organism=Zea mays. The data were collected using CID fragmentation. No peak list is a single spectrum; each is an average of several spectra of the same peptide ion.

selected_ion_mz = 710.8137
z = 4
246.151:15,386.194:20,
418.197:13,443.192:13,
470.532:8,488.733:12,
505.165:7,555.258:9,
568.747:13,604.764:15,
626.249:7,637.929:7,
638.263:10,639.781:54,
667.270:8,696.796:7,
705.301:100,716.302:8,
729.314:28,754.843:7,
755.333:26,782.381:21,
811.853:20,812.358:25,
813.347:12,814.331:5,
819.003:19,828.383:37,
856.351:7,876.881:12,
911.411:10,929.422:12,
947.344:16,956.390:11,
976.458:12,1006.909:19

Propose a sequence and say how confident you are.
TGVQPDMVTC(+57.02)ENVMAAC(+57.02)GHGGLHGDAR [near certain, 99%]

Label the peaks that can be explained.
246.151 y2+
386.194 b4+
418.197 y4+
443.192 internal-PDMV
470.532 y14+++
488.733 y10++
505.165 internal-TC(+57.02)EN
555.258 y5+
568.747 y11++
637.929 y18+++
638.263 y18+++ isotope
639.781 y13++
696.796 y14-NH3++
705.301 y14++
729.314 b7+
754.843 y15++
782.381 y8+
811.853 y16++
812.358 y16++ isotope
819.003 y23+++
828.383 b8+
911.411 b9-H2O+
929.422 b9+
956.390 y18++
976.458 y10+
1006.909 y19++

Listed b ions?
b4, b7, b8 and b9.

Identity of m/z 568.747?
m/z 568.747 is identified as y11++, representing the last 11 residues (CGHGGLHGDAR), charge 2+.

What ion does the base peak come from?
What appears at m/z 705.301 is y14++, namely the last 14 residues (MAACGHGGLHGDAR), charge 2+.